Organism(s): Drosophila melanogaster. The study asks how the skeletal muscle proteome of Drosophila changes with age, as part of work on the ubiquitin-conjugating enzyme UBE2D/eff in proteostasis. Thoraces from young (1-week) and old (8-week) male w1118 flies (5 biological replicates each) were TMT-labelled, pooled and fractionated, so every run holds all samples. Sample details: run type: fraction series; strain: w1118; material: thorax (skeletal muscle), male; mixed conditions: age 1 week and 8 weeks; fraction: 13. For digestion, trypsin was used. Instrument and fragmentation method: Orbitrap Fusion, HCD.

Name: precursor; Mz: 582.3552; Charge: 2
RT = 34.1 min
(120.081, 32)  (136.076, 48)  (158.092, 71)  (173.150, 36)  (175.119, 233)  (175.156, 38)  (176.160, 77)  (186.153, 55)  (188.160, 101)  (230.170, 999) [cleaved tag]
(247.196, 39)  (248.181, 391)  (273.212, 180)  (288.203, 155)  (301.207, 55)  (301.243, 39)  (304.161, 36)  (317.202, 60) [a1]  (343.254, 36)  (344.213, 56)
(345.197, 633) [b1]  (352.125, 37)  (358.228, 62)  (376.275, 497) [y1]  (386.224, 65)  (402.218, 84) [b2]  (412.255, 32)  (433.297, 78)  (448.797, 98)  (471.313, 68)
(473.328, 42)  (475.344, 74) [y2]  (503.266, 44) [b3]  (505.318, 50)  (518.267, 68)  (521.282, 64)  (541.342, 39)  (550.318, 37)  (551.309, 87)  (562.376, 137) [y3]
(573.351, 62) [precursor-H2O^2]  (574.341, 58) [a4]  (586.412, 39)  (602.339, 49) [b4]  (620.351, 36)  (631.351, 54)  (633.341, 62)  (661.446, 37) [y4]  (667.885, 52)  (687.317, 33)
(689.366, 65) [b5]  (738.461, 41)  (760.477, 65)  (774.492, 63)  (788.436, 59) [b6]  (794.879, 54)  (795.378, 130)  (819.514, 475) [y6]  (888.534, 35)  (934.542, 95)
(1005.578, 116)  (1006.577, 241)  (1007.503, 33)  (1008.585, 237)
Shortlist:
1. (tmt)-DGTVSVK(tmt) (0.99)
Modified residues: a TMT 6/10/11-plex tag on the N-terminus and a TMT 6/10/11-plex tag on K7
Calculated monoisotopic mass: 1162.6963 Da
Share of listed intensity explained: 46%
Observed mass: 1162.696 Da